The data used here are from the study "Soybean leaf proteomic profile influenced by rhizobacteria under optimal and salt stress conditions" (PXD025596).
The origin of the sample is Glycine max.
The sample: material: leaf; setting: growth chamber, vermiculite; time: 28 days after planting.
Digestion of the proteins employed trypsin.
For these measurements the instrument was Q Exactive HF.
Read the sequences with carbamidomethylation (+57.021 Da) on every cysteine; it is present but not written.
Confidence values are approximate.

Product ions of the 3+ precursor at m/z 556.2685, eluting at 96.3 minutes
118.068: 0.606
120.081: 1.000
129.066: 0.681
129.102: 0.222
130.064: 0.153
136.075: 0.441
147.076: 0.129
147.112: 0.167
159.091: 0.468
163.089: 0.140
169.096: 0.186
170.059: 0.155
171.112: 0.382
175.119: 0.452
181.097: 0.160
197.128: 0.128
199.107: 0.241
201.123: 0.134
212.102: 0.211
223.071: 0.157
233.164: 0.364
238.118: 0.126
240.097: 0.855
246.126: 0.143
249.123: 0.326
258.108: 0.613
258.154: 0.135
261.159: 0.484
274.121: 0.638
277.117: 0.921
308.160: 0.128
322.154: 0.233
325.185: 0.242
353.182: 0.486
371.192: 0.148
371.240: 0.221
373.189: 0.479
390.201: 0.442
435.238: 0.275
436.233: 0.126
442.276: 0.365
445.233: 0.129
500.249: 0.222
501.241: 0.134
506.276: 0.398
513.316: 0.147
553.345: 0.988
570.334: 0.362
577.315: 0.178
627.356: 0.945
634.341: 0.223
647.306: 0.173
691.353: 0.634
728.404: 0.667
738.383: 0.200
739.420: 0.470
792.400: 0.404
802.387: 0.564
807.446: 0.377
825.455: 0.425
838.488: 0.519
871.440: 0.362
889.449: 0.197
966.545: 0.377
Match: EQIFEMPTGGAAIM(ox)R 0.99
PTMs: oxidation on M14
Chemical formula: C71H115N19O23S2
Cleavages seen: 12 of 14
Measured neutral mass: 1665.784 Da
Stretches of unproven order: E1-Q2, F4-E5
Matched peaks:
imm(F): 120.081
y_1: 175.119
b_2-H2O: 240.097
b_2: 258.108
y_2-CH4SO: 258.154
y_2: 322.154
b_3-H2O: 353.182
b_3: 371.192
y_3-CH4SO: 371.240
int IFE: 390.201
y_3: 435.238
y_9-H2O++: 436.233
y_4-CH4SO: 442.276
y_9++: 445.233
b_4-H2O: 500.249
b_4-NH3: 501.241
y_4: 506.276
y_5-CH4SO: 513.316
y_6-CH4SO: 570.334
y_5: 577.315
y_7-CH4SO: 627.356
y_6: 634.341
b_5: 647.306
y_7: 691.353
y_8-CH4SO: 728.404
y_8: 792.400
y_9-CH4SO: 825.455
y_9-H2O: 871.440
y_9: 889.449